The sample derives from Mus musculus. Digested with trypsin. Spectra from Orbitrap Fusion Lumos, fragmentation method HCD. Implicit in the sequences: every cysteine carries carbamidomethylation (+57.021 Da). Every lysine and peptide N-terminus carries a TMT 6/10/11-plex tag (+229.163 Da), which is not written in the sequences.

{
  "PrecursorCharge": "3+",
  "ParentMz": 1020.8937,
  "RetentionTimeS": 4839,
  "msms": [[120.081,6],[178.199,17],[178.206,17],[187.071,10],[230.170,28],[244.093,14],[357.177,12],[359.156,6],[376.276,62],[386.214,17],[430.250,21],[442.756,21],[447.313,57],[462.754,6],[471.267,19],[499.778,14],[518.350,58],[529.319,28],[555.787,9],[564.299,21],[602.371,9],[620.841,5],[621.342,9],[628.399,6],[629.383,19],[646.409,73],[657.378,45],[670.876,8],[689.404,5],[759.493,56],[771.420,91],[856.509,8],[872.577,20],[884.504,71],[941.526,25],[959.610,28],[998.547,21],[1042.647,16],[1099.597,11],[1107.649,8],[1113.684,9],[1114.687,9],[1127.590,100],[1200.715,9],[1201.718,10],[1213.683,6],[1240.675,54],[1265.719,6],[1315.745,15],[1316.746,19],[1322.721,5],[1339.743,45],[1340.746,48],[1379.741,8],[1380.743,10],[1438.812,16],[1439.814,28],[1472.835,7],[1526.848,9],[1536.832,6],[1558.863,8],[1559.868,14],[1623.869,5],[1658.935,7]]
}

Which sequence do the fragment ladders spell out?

The precursor at m/z 1020.8937 with charge 3+ has a neutral mass of 3059.659 Da.

y series from the C-terminal end, starting value H2O + H+ (19.018):
y1 376.276: +357.258 = K(+229.16)
y2 447.313: +71.037 = A
y3 518.350: +71.037 = A
y4 646.409: +128.059 = Q
y5 759.493: +113.084 = L/I
y6 872.577: +113.084 = L/I
y7 959.610: +87.033 = S
y 1379.741: +420.131 = an unassigned stretch
Intact peptide (MH+) less the final y ion: 1680.93 = an unassigned stretch

The b ladder begins at 1.007 (a proton) and is read from the N-terminus:
b2 430.250: +429.243 = maybe A + E, after taking off the terminal +229.16; order not shown
b3 529.319: +99.069 = V
b4 657.378: +128.059 = Q
b5 771.420: +114.042 = N
b6 884.504: +113.084 = L/I
b7 941.526: +57.022 = G
b8 998.547: +57.021 = G
b9 1127.590: +129.043 = E
b10 1240.675: +113.085 = L/I
b11 1339.743: +99.068 = V
b12 1438.812: +99.069 = V

Joining the ladders at b 1438.812 and y 1379.741: 243.12 = maybe R + S; order not shown

Sequence with mass gaps: <429.243>VQNLGGELVV<243.12><420.131>SLLQAAK. L = Leu or Ile.

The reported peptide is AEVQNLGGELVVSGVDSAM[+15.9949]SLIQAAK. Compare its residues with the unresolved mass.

429.243: [+229.1629]-AE, 429.243 by calculation
243.12: SGV, 243.122 by calculation
420.131: DSAM[+15.9949], 420.131 by calculation
Calculated mass 3059.658 Da; observed 3059.659 Da.

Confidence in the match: 99%
Explained peaks: 1127.590 b9; 771.420 b5; 646.409 y4; 884.504 b6; 376.276 y1; 518.350 y3; 447.313 y2; 759.493 y5; 1240.675 b10; 1340.746 b11 iso1; 657.378 b4; 1339.743 b11; 230.170 intact tag; 1439.814 b12 iso1; 959.610 y7; 529.319 b3; 941.526 b7; 998.547 b8; 430.250 b2; 872.577 y6; 629.383 y4-NH3; 1316.746 y11-CH4SO iso1; 1438.812 b12; 1042.647 y8-CH4SO; 1315.745 y11-CH4SO; 1559.868 y14-CH4SO iso1; 244.093 internal GGE; 357.177 internal EVQ; 1099.597 a9; 1201.718 y10-CH4SO iso1; 187.071 internal GE; 1380.743 y25^2; 1200.715 y10-CH4SO; 1114.687 y9-CH4SO iso1; 1113.684 y9-CH4SO; 856.509 a6; 1379.741 y11; 1558.863 y14-CH4SO; 359.156 internal SGVD; 628.399 y4-H2O; 1322.721 b11-NH3